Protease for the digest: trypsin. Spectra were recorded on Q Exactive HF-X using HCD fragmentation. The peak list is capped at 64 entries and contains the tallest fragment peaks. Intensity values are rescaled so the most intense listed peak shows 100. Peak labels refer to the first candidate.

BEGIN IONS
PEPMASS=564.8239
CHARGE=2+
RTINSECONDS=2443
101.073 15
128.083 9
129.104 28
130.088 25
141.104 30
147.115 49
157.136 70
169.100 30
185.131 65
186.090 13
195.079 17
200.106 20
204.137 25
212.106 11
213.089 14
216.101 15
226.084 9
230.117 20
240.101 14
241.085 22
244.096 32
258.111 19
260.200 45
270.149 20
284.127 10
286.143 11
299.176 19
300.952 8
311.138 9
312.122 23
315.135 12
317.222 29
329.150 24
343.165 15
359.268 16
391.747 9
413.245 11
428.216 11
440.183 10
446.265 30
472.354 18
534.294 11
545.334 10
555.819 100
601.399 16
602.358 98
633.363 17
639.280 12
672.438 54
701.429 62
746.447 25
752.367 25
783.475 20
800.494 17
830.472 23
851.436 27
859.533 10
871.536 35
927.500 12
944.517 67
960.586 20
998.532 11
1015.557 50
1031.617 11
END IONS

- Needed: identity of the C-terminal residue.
  Residue: lysine (K).

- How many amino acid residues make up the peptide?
  The peptide has 11 residues.

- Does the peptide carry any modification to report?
  Nope.

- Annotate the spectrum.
  147.12 y1; 204.14 y2; 317.22 y3; 446.27 y4; 545.33 y5; 602.36 y6; 701.43 y7; 830.47 y8; 944.52 y9; 1015.56 y10; 185.13 b2; 299.18 b3; 428.22 b4; 129.10 y1-H2O; 130.09 y1-NH3; 998.53 y10-NH3; 157.14 a2; 555.82 prec-H2O^2+; 186.09 internal AN; 216.10 internal NE-CO; 226.08 internal NE-H2O; 244.10 internal NE; 286.14 internal EVG; 315.14 internal ANE; 343.17 internal NEV

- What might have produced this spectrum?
  IANEVGVELGK [firm]
Further peaks fit a co-eluting peptide: QEAQAELVLK [z=2] - 258.11 b2; 260.20 y2; 329.15 b3; 359.27 y3; 472.35 y4; 601.40 y5; 672.44 y6; 800.49 y7; 871.54 y8